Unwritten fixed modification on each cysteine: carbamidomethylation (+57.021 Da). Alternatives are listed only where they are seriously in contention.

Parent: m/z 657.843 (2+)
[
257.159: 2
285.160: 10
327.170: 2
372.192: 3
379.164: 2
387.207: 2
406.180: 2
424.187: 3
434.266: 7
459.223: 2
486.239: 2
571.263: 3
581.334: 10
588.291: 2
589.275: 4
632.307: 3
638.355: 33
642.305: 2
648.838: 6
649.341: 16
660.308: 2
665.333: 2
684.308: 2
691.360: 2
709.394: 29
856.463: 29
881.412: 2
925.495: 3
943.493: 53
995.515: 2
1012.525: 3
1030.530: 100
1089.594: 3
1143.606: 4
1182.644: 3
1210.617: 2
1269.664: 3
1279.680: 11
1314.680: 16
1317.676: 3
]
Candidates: {"NGLSSFAGFSLSK": 0.99}
Calculated mass: 1313.6616 Da
Intensity explained: 82%
Bond coverage: 8 of 12
Observed mass: 1313.671 Da
Order not fixed by the main ion series: N1-G2, S10-K13
Ions assigned:
[
257.159: 2 "a3"
285.160: 10 "b3"
327.170: 2 "unassigned"
372.192: 3 "b4"
379.164: 2 "unassigned"
387.207: 2 "unassigned"
406.180: 2 "unassigned"
424.187: 3 "unassigned"
434.266: 7 "y4"
459.223: 2 "b5"
486.239: 2 "unassigned"
571.263: 3 "unassigned"
581.334: 10 "y5"
588.291: 2 "b6-H2O"
589.275: 4 "b6-NH3"
632.307: 3 "unassigned"
638.355: 33 "y6"
642.305: 2 "unassigned"
648.838: 6 "precursor-H2O^2+"
649.341: 16 "unassigned"
660.308: 2 "b7-NH3"
665.333: 2 "unassigned"
684.308: 2 "unassigned"
691.360: 2 "unassigned"
709.394: 29 "y7"
856.463: 29 "y8"
881.412: 2 "b9"
925.495: 3 "y9-H2O"
943.493: 53 "y9"
995.515: 2 "unassigned"
1012.525: 3 "y10-H2O"
1030.530: 100 "y10"
1089.594: 3 "unassigned"
1143.606: 4 "y11"
1182.644: 3 "unassigned"
1210.617: 2 "unassigned"
1269.664: 3 "unassigned"
1279.680: 11 "unassigned"
1314.680: 16 "precursor"
1317.676: 3 "unassigned"
]

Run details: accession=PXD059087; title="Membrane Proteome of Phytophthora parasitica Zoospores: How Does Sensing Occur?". Sample origin: Phytophthora nicotianae. Proteolysis: trypsin. Instrument: timsTOF Pro.